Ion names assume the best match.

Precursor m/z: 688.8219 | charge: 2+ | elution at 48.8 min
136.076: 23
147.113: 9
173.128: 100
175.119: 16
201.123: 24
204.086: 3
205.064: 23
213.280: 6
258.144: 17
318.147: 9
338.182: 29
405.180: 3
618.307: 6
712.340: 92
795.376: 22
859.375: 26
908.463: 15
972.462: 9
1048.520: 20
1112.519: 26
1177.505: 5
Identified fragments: y1 = 175.12, y2 = 338.18, y5 = 712.34, y6 = 859.38, y7 = 972.46, b2 = 201.12, b3 = 258.14, b4 = 405.18, y6-CH4SO = 795.38, y7-CH4SO = 908.46, y9-CH4SO = 1112.52, a2 = 173.13, int(GM(ox)) = 205.06, int(GM(ox)I) = 318.15, Imm-Y = 136.08
Interpretation: TVGM(ox)IM(ox)PYNYR
Certainty: 0.99
Next best: none close
Mods: oxidation on M4 and oxidation on M6
Error: +2.0 ppm
Share of listed intensity explained: 90%
Bonds covered: 7 of 10
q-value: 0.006
Order not fixed by the main ion series: T1-V2, P7-N9

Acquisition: Proteolysis was carried out with trypsin. The experiment used Q Exactive as its mass spectrometer.